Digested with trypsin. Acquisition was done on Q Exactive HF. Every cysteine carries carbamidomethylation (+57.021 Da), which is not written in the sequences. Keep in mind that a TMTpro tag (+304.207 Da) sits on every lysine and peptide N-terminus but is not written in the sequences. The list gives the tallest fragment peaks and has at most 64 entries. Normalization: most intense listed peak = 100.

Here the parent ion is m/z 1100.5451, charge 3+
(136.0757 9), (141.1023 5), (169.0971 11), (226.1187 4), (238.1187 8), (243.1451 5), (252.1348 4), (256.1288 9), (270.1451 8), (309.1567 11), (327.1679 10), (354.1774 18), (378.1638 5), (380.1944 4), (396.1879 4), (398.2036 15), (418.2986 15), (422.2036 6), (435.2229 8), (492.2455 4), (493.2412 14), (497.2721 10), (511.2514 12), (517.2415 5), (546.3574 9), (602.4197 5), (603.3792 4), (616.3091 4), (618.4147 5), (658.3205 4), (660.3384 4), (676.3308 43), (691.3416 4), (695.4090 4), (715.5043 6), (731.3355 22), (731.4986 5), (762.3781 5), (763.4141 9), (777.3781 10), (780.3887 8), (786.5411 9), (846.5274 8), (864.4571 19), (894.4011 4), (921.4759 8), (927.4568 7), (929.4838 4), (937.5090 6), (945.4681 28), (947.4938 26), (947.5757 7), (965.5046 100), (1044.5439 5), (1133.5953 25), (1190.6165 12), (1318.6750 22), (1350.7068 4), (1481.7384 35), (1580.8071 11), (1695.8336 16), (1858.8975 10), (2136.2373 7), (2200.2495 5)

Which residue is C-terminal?
Phenylalanine [F].

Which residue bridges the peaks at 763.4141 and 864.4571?
Difference 101.0430, in line with threonine (T) (residue mass 101.0477).

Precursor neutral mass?
3298.613 Da, the result of (m/z minus 1.00728) times 3.

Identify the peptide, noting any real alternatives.
* LQGCTTPAGQYVDYPASAAVPATPSGPTAF, secure, 99%

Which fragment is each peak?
[(965.50, "b6"), (676.33, "y7"), (1481.74, "b11"), (945.47, "y10"), (947.49, "b6-H2O"), (1133.60, "b8"), (1318.68, "b10"), (864.46, "b5"), (354.18, "internal PAGQ"), (1695.83, "b13"), (398.20, "internal PASAA"), (418.30, "b1"), (1190.62, "b9"), (511.25, "internal PATPSG"), (169.10, "internal PA"), (1580.81, "b12"), (1858.90, "b14"), (327.17, "internal TPAG"), (777.38, "y8"), (497.27, "internal PASAAV"), (763.41, "b4"), (136.08, "imm. Y"), (546.36, "b2"), (256.13, "internal PAS"), (270.15, "internal TPA"), (238.12, "internal PAS-H2O"), (435.22, "y4"), (927.46, "y10-H2O"), (937.51, "a6"), (1044.54, "y11"), (141.10, "internal PA-CO"), (517.24, "internal PAGQY"), (378.16, "internal YVD"), (658.32, "y7-H2O"), (492.25, "y5"), (226.12, "internal PAG"), (252.13, "internal TPA-H2O"), (603.38, "b3"), (616.31, "internal PAGQYV")]

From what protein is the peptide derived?
Protein bassoon (Bsn, O88778), residues 3016 to 3045.